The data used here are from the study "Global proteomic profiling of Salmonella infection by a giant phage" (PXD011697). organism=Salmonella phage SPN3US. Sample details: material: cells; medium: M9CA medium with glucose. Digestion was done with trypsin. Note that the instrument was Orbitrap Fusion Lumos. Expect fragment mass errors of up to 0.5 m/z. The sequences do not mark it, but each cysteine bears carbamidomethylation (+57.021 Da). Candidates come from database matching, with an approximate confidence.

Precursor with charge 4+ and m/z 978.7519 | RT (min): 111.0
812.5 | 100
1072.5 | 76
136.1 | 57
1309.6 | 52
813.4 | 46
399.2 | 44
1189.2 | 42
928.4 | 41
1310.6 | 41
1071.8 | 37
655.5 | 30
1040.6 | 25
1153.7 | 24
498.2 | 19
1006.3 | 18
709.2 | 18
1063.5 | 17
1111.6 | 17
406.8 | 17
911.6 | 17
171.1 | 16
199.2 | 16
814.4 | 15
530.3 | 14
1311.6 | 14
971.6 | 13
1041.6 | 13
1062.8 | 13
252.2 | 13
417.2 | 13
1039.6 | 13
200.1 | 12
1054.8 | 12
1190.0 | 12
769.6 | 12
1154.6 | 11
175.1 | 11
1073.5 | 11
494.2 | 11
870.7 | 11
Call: (+26.02)-FAGDLFHTRPLEEEADSSNYALIPTAEVPLTNLVR
Certainty: long shot
Next best: nothing close
Measured neutral mass: 3910.978 Da
Peak labels: imm Y 136.1; y1 175.1; b4-H2O 399.2; y7^2 406.8; b4 417.2; b5 530.3; y12^2 655.5; b20^3 769.6; y7 812.5; y7 13C 813.4; b15^2 870.7; y8 911.6; b17^2 971.6; y9 1040.6; y9 13C 1041.6; b19^2 1071.8; y10 1111.6; b20^2 1153.7; b21^2 1189.2; y12 1309.6; y12 13C 1310.6